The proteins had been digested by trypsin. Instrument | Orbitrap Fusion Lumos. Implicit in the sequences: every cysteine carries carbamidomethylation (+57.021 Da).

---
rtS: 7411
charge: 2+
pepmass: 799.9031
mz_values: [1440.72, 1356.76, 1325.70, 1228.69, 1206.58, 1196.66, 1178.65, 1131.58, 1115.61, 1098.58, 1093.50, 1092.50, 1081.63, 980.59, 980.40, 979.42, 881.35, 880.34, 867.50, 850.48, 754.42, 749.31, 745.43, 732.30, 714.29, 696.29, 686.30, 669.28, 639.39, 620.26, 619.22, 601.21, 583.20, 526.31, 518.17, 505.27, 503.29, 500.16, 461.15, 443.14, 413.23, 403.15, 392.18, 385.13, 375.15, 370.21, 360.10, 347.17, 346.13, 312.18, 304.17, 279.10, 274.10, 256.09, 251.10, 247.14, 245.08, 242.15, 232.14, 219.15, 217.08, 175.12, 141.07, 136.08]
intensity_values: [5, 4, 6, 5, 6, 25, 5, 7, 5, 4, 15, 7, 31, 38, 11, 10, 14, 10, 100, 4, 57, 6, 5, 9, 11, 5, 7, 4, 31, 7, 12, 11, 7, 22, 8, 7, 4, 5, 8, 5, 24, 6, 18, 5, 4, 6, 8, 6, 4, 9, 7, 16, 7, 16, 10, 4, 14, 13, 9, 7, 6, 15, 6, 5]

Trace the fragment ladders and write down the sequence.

With a charge of 2+, the precursor at m/z 799.9031 amounts to 1597.792 Da as a neutral molecule.

y ladder (C-terminus first), start = water + proton (19.018):
y1 175.12: +156.10 = R
y2 312.18: +137.06 = H
y3 413.23: +101.05 = T
y4 526.31: +113.08 = L/I
y5 639.39: +113.08 = L/I
y6 754.42: +115.03 = D
y7 867.50: +113.08 = L/I
y8 980.59: +113.09 = L/I
y9 1081.63: +101.04 = T
y10 1196.66: +115.03 = D
y11 1325.70: +129.04 = E
y12 1440.72: +115.02 = D
Step from the last y ion to MH+: 158.08 = possibly A + S, or G + T

The b ions, taken from the N-terminus, build up from a proton (1.007):
b? 274.10: +273.09 = possibly S + W
b? 403.15: +129.05 = E
b? 518.17: +115.02 = D
b? 619.22: +101.05 = T
b? 732.30: +113.08 = L/I

What the steps support is (158.08 Da)DEDTLLDLLTHR; they leave the rest open. Mass does not tell L from I, so L stands for either.

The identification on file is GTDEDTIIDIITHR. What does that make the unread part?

GT accounts for the 158.08 gap (calc. 158.069).
Its calculated mass is 1597.795 Da, and the precursor gives 1597.792.

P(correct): 99%
Fragment ions: y1 at 175.12 | y2 at 312.18 | y3 at 413.23 | y4 at 526.31 | y5 at 639.39 | y6 at 754.42 | y7 at 867.50 | y8 at 980.59 | y9 at 1081.63 | y10 at 1196.66 | y11 at 1325.70 | y12 at 1440.72 | b3 at 274.10 | b4 at 403.15 | b5 at 518.17 | b6 at 619.22 | b7 at 732.30 | y7-NH3 at 850.48 | y10-H2O at 1178.65 | b2-H2O at 141.07 | b3-H2O at 256.09 | b4-H2O at 385.13 | b5-H2O at 500.16 | b6-H2O at 601.21 | b7-H2O at 714.29 | a4 at 375.15 | int. TD at 217.08 | int. DE at 245.08 | int. TDE at 346.13 | int. DED at 360.10 | int. TDED at 461.15